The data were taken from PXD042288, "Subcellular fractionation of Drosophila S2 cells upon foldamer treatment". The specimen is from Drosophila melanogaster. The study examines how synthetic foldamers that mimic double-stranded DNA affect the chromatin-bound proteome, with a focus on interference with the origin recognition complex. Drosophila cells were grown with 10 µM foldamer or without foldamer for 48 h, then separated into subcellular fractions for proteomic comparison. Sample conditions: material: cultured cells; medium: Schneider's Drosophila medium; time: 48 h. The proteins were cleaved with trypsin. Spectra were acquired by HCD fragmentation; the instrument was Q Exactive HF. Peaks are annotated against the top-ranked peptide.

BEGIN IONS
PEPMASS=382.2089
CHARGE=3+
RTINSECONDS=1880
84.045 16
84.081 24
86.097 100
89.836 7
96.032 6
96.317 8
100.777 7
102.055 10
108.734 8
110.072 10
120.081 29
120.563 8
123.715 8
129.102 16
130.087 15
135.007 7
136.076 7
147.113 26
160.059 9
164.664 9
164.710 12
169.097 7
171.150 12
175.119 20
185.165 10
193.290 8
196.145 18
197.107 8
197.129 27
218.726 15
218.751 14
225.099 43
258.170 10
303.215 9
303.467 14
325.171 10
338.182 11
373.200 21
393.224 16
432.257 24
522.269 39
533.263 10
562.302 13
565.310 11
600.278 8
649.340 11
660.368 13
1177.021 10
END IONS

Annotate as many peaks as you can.
86.10 (imm L/I), 225.10 (b2), 120.08 (imm F), 147.11 (y1), 432.26 (y3), 84.08 (imm K-NH3), 84.05 (imm E-H2O), 129.10 (y1-H2O), 130.09 (y1-NH3), 660.37 (y5), 338.18 (b3), 110.07 (imm H), 102.06 (imm E), 303.22 (y2), 600.28 (b5)

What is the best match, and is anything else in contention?
SHIFDIERK
Reliability: confident, 99%